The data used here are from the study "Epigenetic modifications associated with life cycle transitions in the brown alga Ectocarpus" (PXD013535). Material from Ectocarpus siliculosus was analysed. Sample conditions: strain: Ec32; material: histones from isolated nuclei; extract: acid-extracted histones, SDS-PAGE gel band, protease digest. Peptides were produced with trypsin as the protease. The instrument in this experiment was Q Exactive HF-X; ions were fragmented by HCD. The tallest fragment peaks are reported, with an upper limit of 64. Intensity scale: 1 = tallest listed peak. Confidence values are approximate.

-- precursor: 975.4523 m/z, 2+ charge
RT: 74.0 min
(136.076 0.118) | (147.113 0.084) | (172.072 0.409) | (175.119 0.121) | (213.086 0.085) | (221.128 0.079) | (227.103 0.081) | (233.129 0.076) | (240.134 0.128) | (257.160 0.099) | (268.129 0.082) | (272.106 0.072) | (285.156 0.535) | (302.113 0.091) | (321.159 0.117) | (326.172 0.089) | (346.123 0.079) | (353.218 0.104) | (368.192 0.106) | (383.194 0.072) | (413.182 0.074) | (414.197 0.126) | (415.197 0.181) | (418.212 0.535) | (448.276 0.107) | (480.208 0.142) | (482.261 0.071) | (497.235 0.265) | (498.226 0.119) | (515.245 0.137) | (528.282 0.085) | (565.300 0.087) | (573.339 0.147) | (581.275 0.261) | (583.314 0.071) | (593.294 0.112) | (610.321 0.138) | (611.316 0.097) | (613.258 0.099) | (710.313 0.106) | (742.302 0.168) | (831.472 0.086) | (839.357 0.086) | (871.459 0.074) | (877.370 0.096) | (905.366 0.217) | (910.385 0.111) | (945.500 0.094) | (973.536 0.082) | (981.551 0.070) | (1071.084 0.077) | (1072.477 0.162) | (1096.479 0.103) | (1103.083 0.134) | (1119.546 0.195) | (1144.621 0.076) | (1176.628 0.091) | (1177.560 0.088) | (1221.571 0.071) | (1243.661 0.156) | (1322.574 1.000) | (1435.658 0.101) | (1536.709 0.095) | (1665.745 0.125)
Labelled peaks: 136.076: immonium Y, 147.113: y1+, 172.072: b2+, 227.103: internal-PE, 257.160: a3+, 268.129: b3-NH3+, 272.106: internal-PC[+71.0371], 285.156: b3+, 321.159: y2+, 413.182: internal-PEW, 414.197: b4+, 418.212: y3+, 497.235: b5-H2O+, 515.245: b5+, 581.275: y4+, 610.321: b6-H2O+, 613.258: y9++, 710.313: y5+, 742.302: internal-PEWAEE, 839.357: y6+, 1096.479: y8+, 1322.574: y10+, 1435.658: y11+, 1536.709: y12+, 1665.745: y13+
Top candidate: NGIETLPEWAEEYPC[+71.0371]K (90%)
Monoisotopic mass: 1948.8877 Da
Precursor error: +1.2 ppm
Share of listed intensity explained: 55%
Backbone bonds with an ion: 13 of 15
Protein match: Nodulation protein E (KAS, D8LRQ2)
Residues: 96-111
Order not fixed by the main ion series: N1-G2, W9-A10